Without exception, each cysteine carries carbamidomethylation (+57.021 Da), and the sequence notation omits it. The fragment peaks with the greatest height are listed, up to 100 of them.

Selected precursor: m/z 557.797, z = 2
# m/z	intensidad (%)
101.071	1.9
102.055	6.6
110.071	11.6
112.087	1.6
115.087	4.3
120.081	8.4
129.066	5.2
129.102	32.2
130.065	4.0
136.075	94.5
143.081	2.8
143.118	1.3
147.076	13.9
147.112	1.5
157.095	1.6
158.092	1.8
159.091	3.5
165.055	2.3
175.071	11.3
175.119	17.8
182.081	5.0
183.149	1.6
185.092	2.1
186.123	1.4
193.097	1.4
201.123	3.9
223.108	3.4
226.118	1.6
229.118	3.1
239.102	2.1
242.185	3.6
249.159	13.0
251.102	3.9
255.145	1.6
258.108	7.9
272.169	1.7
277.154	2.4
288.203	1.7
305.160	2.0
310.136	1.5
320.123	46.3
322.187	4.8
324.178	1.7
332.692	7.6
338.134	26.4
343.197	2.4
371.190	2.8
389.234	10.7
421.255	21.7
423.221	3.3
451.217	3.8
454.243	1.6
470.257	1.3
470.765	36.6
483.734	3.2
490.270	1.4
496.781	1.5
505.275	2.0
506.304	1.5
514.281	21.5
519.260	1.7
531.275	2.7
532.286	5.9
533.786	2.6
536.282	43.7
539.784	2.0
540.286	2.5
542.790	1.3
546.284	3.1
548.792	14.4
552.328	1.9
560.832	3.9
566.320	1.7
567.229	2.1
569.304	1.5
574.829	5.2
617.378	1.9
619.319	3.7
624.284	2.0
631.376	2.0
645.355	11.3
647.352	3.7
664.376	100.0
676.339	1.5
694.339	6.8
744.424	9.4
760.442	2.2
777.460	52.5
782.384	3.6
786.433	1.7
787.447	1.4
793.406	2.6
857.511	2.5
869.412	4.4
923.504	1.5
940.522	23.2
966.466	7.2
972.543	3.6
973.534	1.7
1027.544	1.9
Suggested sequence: SSYIKDVFR (confidence 99%)
Bond coverage: 8 of 8
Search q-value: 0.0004
Residues the ladder does not order: none
Peak identities: {"immonium R-NH3": 112.087, "immonium F": 120.081, "immonium Y": 136.075, "a2": 147.076, "y1-NH3": 158.092, "b2": 175.071, "y1": 175.119, "SY-CO internal": 223.108, "IK internal": 242.185, "YI-CO internal": 249.159, "SY internal": 251.102, "YI internal": 277.154, "y2-NH3": 305.160, "a3": 310.136, "b3-H2O": 320.123, "y2": 322.187, "y5-NH3(2+)": 324.178, "y5(2+)": 332.692, "b3": 338.134, "KDV internal": 343.197, "y6(2+)": 389.234, "y3": 421.255, "a4": 423.221, "b4": 451.217, "y7(2+)": 470.765, "y8-H2O(2+)": 505.275, "y8(2+)": 514.281, "y4-NH3": 519.260, "y4": 536.282, "prec-H2O(2+)": 548.792, "y5-NH3": 647.352, "y5": 664.376, "b6": 694.339, "y6": 777.460, "b7": 793.406, "y7-NH3": 923.504, "y7": 940.522}

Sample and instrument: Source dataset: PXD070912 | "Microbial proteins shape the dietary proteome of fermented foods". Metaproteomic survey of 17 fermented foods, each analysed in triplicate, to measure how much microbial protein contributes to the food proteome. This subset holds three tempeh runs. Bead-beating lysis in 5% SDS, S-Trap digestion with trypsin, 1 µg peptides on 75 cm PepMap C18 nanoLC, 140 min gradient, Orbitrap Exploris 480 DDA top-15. Sample conditions: material: tempeh; extract: SDS lysate, S-Trap tryptic peptides. Digestion was done with trypsin. Fragmentation: HCD; instrument: Orbitrap Exploris 480.